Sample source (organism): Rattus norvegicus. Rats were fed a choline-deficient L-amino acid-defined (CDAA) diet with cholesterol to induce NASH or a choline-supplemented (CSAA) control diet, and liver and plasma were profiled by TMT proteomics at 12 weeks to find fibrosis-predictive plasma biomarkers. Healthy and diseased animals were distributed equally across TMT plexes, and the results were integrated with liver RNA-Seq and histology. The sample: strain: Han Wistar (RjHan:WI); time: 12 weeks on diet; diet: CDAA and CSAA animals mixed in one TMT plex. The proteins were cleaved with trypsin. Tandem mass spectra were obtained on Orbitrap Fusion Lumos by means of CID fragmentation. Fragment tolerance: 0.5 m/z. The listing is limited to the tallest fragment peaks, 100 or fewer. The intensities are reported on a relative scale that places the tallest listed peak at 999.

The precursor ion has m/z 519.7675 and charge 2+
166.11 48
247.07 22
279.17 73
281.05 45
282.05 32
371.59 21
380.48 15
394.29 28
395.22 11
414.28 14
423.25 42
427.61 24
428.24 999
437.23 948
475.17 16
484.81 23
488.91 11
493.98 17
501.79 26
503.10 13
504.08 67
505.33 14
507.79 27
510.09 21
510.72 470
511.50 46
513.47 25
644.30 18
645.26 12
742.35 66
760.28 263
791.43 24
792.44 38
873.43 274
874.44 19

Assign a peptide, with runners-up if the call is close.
{"[TMT6plex]-EGDAGTIF": 0.98}

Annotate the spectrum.
y4 at 437.23, precursor-H2O++ at 510.72, b7 at 873.43, b6 at 760.28, y2 at 279.17, b6-H2O at 742.35, y1 at 166.11, b7 iso1 at 874.44

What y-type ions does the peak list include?
y1, y2 and y4.